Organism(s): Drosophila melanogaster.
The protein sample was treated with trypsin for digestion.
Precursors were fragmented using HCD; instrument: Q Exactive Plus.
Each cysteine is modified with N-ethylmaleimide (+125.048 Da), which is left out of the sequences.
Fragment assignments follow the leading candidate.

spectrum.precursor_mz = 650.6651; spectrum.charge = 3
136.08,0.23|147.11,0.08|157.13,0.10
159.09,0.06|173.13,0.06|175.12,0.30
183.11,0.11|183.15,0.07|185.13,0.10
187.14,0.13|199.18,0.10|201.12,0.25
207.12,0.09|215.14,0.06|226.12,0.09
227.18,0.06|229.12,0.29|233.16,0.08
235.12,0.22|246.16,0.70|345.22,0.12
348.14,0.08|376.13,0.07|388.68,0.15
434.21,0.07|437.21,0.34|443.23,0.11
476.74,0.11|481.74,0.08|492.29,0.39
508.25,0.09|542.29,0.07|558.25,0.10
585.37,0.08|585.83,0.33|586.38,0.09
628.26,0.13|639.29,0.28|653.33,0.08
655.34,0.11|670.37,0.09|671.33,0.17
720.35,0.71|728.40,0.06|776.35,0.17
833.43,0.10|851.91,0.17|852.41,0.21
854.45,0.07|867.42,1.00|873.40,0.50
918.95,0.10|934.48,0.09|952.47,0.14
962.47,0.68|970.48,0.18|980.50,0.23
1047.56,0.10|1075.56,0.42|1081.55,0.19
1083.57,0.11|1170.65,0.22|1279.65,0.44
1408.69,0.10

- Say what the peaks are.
    175.12 y1
  187.14 int TL-CO
  201.12 a2
  215.14 int TL
  229.12 b2
  345.22 y3
  348.14 int FC-CO
  376.13 int FC
  434.21 y6²⁺
  443.23 int ANKE
  476.74 b9-H2O²⁺
  492.29 y4
  542.29 b5
  653.33 b6-H2O
  671.33 b6
  720.35 y5
  852.41 b8-NH3
  867.42 y6
  918.95 y15²⁺
  952.47 b9-H2O
  970.48 b9
  980.50 y7
  1081.55 y8
  1083.57 b10
  1279.65 y10
  1408.69 y11

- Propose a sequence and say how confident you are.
  IDANKEPTTLFCFAVR (confidence 0.99)

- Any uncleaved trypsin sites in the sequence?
  n = 1; after K5.